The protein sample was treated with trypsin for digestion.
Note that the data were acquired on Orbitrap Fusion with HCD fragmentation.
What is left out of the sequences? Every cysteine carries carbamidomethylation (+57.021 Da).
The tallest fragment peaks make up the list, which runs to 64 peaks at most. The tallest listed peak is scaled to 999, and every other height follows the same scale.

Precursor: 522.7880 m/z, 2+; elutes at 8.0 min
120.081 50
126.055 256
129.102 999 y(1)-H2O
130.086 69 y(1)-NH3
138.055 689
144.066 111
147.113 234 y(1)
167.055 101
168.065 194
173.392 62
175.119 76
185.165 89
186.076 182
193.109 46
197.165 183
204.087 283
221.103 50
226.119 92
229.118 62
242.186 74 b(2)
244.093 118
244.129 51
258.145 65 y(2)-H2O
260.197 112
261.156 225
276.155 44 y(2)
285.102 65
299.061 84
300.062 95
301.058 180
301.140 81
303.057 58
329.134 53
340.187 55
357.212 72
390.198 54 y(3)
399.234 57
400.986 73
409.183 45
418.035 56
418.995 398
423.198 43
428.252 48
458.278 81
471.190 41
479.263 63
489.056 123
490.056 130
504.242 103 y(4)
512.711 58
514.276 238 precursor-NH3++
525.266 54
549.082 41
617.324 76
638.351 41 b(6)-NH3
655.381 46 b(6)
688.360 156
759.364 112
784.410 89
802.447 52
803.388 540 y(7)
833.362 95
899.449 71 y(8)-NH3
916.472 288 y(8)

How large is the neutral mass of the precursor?
1043.561 Da, obtained as 2 × (m/z − 1.00728).

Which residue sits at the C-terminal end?
The residue is lysine (K).

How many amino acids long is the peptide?
It has 9 residues.

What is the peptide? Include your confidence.
KIGIENNEK
Confidence: probable, 95%